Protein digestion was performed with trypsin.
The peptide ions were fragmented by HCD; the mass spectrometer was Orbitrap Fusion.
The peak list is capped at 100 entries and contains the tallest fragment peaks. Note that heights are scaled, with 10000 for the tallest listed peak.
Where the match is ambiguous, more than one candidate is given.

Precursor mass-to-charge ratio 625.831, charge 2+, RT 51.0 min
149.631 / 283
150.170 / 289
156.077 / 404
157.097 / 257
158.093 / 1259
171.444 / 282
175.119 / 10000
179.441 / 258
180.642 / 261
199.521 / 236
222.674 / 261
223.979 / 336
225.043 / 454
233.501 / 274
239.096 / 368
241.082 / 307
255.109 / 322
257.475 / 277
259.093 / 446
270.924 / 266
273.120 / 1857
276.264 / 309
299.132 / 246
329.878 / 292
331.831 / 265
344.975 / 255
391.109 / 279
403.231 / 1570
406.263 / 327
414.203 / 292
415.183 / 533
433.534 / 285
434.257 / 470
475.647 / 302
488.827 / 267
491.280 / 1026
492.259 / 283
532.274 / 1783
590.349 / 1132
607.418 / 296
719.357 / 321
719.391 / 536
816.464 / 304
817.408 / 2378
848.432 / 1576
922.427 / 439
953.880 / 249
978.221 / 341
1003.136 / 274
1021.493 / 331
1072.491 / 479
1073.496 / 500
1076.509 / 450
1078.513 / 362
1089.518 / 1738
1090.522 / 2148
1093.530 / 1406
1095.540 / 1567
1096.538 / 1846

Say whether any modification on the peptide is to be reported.
Yes, the peptide has a TMTpro tag on the N-terminus.

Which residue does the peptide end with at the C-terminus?
R = arginine.

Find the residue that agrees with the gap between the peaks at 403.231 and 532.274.
The two peaks differ by 129.043; this matches glutamate (E), residue mass 129.043.

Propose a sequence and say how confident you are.
[+304.2071]-EGVEEIDR [95%]

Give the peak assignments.
157.097 is internal-GV | 158.093 is y1-NH3 | 175.119 is y1 | 241.082 is internal-EE-H2O | 259.093 is internal-EE | 273.120 is y2-NH3 | 403.231 is y3 | 406.263 is a1 | 415.183 is internal-GVEE | 434.257 is b1 | 491.280 is b2 | 532.274 is y4 | 590.349 is b3 | 719.391 is b4 | 817.408 is y7 | 848.432 is b5

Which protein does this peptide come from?
Pre-mRNA-splicing factor 38B (Prpf38b, Q6AXY7), residues 246 to 253.